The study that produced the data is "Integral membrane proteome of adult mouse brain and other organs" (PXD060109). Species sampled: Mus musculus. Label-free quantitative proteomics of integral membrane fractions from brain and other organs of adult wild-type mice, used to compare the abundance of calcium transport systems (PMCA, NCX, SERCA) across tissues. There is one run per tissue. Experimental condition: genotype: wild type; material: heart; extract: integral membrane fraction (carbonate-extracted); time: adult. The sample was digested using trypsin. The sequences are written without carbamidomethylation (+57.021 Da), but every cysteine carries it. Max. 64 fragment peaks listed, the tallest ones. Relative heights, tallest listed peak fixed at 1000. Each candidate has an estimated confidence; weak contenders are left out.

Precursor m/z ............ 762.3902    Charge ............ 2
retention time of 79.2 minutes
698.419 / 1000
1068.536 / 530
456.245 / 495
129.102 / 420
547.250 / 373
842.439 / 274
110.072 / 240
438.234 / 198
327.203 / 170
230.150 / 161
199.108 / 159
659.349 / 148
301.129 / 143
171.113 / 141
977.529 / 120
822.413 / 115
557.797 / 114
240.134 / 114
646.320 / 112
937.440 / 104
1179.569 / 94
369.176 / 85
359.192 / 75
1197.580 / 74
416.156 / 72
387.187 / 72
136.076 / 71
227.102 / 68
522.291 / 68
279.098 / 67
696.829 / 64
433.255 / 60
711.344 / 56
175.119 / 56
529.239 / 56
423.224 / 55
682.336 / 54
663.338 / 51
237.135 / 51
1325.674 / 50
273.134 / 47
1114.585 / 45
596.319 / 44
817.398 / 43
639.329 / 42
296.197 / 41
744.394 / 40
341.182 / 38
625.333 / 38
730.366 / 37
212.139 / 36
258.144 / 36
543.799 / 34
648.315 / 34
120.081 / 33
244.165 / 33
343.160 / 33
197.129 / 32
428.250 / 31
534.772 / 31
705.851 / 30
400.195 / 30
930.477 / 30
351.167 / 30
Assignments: 1068.54 [y(9)] | 456.25 [b(4)] | 547.25 [y(4)] | 842.44 [y(7)] | 110.07 [Imm-H] | 438.23 [b(4)-H2O] | 327.20 [b(3)] | 230.15 [int(TK)] | 199.11 [b(2)] | 659.35 [int(PEPVVH)] | 301.13 [int(HY)] | 171.11 [a(2)] | 977.53 [b(9)] | 557.80 [b(10)++] | 240.13 [int(KE-H2O)] | 646.32 [y(5)] | 1179.57 [y(10)-H2O] | 359.19 [int(TKE)] | 1197.58 [y(10)] | 416.16 [int(HYD)] | 136.08 [Imm-Y] | 227.10 [int(EP)] | 522.29 [int(PEPVV)] | 279.10 [int(YD)] | 433.26 [int(PVVH)] | 711.34 [int(PVVHYD)] | 529.24 [y(4)-H2O] | 423.22 [int(PEPV)] | 682.34 [b(6)] | 663.34 [y(11)++] | 237.14 [int(VH)] | 1325.67 [y(11)] | 273.13 [int(HY-CO)] | 1114.59 [b(10)] | 596.32 [int(PVVHY)] | 639.33 [b(11)++] | 296.20 [int(PVV)] | 341.18 [int(TKE-H2O)] | 212.14 [int(TK-H2O)] | 258.14 [int(KE)] | 197.13 [int(PV)] | 428.25 [a(4)] | 534.77 [y(9)++] | 400.20 [int(VHY)]
Sequence: PTKEPEPVVHYDI [very high]
Modifications: none; Calculated monoisotopic mass: 1522.7668 Da; Error: -0.6 ppm; Bonds covered: 8 of 12; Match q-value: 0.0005; Source protein: NADH dehydrogenase [ubiquinone] 1 beta subcomplex subunit 8, mitochondrial (Ndufb8, Q9D6J5); Residues: 174-186; Taxon: Mus musculus; Precursor neutral mass: 1522.766 Da; Order not fixed by the main ion series: P1-T2, P5-E6, P7-V8, D12-I13